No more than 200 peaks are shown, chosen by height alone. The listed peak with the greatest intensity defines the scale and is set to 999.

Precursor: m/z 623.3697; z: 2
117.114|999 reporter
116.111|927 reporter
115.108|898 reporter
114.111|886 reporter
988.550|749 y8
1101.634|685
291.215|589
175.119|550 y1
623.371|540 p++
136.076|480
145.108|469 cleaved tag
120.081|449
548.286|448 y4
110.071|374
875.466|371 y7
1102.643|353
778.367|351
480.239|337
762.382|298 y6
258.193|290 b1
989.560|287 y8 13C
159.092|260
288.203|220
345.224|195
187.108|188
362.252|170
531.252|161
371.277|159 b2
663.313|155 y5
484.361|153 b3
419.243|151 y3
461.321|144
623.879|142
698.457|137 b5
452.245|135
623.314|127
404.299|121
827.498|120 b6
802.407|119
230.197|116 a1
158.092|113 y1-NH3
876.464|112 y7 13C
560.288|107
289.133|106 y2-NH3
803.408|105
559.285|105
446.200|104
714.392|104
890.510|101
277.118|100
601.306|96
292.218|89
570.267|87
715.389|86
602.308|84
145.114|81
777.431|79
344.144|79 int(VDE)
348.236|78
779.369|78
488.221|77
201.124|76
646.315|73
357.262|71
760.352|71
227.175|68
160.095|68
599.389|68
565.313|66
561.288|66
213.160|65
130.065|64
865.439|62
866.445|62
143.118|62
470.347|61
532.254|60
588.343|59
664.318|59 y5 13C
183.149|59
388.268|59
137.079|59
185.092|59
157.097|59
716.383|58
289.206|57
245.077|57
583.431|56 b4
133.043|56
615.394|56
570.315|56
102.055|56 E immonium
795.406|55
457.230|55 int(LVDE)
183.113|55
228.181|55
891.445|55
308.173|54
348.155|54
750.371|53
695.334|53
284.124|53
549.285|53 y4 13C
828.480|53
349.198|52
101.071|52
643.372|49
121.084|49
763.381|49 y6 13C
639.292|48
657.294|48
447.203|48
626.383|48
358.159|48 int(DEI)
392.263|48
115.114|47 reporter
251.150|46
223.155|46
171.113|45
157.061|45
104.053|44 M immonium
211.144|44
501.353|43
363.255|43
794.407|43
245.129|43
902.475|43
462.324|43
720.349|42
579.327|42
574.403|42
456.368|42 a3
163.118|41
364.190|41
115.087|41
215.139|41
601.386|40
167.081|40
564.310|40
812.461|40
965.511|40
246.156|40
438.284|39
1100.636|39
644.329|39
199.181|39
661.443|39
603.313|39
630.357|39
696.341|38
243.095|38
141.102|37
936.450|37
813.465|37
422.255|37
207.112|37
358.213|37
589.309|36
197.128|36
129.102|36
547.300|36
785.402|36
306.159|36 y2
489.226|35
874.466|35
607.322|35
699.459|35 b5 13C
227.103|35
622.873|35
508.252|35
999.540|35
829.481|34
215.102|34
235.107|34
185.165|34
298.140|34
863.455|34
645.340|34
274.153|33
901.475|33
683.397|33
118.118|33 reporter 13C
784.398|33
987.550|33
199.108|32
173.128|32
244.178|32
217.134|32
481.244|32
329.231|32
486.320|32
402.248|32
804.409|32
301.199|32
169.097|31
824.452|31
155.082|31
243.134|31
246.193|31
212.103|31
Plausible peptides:
  [iTRAQ4plex]-ILLVDEIMR [99%]
Chemical formula: C53[13C]3H100N13[15N]O15S; Intensity explained: 43%; Backbone bonds with an ion: 8 of 8; Residues the ladder does not order: none

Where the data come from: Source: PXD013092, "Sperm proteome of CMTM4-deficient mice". The sample was taken from Mus musculus. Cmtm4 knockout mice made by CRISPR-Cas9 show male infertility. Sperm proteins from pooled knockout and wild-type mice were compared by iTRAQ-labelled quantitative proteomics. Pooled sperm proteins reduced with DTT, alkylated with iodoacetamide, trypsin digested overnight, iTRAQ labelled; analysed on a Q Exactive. Sample details: material: sperm; itraq mix: Cmtm4 knockout and wild type. The protease used was trypsin. Analysis was carried out on Q Exactive.